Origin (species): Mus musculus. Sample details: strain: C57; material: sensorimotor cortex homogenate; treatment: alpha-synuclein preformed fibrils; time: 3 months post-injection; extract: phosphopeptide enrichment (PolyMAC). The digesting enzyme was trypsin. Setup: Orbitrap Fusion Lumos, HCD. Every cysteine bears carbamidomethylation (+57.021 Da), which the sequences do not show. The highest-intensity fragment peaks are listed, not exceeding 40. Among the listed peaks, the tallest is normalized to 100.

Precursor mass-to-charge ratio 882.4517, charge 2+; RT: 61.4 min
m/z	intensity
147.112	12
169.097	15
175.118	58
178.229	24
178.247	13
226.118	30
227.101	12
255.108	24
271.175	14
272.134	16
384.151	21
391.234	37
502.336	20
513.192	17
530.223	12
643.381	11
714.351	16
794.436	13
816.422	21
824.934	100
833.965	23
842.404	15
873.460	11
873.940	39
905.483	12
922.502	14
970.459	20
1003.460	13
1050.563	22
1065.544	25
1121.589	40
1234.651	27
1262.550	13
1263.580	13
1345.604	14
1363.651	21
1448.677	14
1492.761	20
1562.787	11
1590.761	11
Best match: DREELAQQYETILR
Probability correct: 99%
Modifications: none
Formula: C75H122N22O27
Bond coverage: 9 of 13
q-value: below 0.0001
Protein match: Synaptic vesicle glycoprotein 2A (Sv2a, Q9JIS5)
Organism: Mus musculus
Measured neutral mass: 1762.889 Da
Stretches of unproven order: Y9-E10, T11-L13
Ions assigned: y_1+ 175.118; b_2-NH3+ 255.108; y_2-NH3+ 271.175; b_2+ 272.134; b_3-NH3+ 384.151; y_4+ 502.336; b_4-NH3+ 513.192; b_4+ 530.223; b_6+ 714.351; y_6+ 794.436; y_13-NH3++ 816.422; y_13++ 824.934; b_7+ 842.404; precursor-H2O++ 873.460; precursor-NH3++ 873.940; y_7-NH3+ 905.483; y_7+ 922.502; b_8+ 970.459; y_8+ 1050.563; y_9+ 1121.589; b_10+ 1262.550; b_11-H2O+ 1345.604; y_12+ 1492.761